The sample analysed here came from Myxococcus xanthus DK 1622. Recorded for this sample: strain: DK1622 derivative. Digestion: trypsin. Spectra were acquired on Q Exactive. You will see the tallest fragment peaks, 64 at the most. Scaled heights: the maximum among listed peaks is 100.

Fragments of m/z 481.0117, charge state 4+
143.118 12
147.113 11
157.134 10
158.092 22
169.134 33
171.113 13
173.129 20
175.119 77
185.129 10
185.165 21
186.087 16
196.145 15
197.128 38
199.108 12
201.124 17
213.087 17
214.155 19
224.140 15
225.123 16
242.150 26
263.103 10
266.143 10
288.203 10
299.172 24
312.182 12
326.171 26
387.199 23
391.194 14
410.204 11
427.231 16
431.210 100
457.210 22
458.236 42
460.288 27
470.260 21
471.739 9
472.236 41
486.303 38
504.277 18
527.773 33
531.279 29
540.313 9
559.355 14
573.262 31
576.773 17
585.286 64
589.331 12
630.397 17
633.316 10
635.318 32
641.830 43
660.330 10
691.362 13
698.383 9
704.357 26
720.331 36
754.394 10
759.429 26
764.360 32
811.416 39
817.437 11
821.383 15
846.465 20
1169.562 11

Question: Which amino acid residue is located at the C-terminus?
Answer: Arginine, R.

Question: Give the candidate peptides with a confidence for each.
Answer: LQNALVIDDKGNTNLHR 99%

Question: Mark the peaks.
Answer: 158.09 is y1-17, 175.12 is y1, 214.16 is a2, 224.14 is b2-18, 225.12 is b2-17, 242.15 is b2, 299.17 is internal NAL, 410.20 is b4-17, 427.23 is b4, 470.26 is y8^2+, 527.77 is y9^2+, 540.31 is b5, 576.77 is y10-17^2+, 585.29 is y10^2+, 633.32 is y11-17^2+, 641.83 is y11^2+, 691.36 is y12^2+, 754.39 is y6, 811.42 is y7, 1169.56 is y10

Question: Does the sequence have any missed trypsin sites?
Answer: 1 missed: after K10.

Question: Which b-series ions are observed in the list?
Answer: b2, b4 and b5.

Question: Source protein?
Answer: Large ribosomal subunit protein uL4 (rplD, Q1D774), residues 149 to 165.

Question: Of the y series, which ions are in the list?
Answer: y1, y6, y7, y8, y9, y10, y11 and y12.